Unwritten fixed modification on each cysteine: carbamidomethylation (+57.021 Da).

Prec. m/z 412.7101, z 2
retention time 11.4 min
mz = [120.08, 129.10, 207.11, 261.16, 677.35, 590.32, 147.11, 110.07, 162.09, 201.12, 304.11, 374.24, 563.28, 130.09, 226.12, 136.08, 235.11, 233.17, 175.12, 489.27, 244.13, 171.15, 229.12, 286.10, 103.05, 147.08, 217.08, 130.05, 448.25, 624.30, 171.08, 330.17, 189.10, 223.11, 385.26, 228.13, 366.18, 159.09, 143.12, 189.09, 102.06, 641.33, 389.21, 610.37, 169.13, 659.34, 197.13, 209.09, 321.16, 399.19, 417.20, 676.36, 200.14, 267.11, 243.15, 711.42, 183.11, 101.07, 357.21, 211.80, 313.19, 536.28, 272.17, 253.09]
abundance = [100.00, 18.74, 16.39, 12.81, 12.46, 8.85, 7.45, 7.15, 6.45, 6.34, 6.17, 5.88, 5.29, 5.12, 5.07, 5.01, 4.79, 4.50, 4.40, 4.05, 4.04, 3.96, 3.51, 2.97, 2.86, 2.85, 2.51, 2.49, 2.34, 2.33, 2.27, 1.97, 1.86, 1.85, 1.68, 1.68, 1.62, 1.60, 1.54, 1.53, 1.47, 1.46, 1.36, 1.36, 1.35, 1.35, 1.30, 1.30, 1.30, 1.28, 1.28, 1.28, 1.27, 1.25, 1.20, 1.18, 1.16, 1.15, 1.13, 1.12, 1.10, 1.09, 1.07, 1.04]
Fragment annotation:
147.11  y1 +K
261.16  y2 +N
374.24  y3 +L
489.27  y4 +D
590.32  y5 +T
677.35  y6 +S
235.11  b2 +FS
129.10  y1-H2O
130.09  y1-NH3
243.15  y2-H2O
244.13  y2-NH3
357.21  y3-NH3
659.34  y6-H2O
207.11  a2
171.08  internal ST-H2O
189.09  internal ST
200.14  internal LN-CO
201.12  internal DL-CO
228.13  internal LN
229.12  internal DL
286.10  internal STD-H2O
304.11  internal STD
330.17  internal TDL
417.20  internal STDL
120.08  F immonium
Top hit: FSTDLNK, 0.99
Theoretical neutral mass: 823.4076 Da
Cleavages seen: 6 of 6
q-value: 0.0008
Protein match: ATP-dependent 6-phosphofructokinase subunit alpha (PFK1, P16861)
Taxon: Saccharomyces cerevisiae
Measured neutral mass: 823.406 Da

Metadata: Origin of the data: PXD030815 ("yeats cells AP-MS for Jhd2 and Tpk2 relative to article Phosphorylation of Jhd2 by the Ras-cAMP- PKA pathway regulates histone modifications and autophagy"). Sample: Saccharomyces cerevisiae. Sample details: material: affinity-purified protein complexes from cell lysate; medium: YPD rich medium; time: grown to OD600 1.0; extract: anti-FLAG or IgG bead affinity purification, on-bead trypsin digest. The protease used was trypsin. The fragmentation method was HCD, and the measurements were made on Q Exactive HF.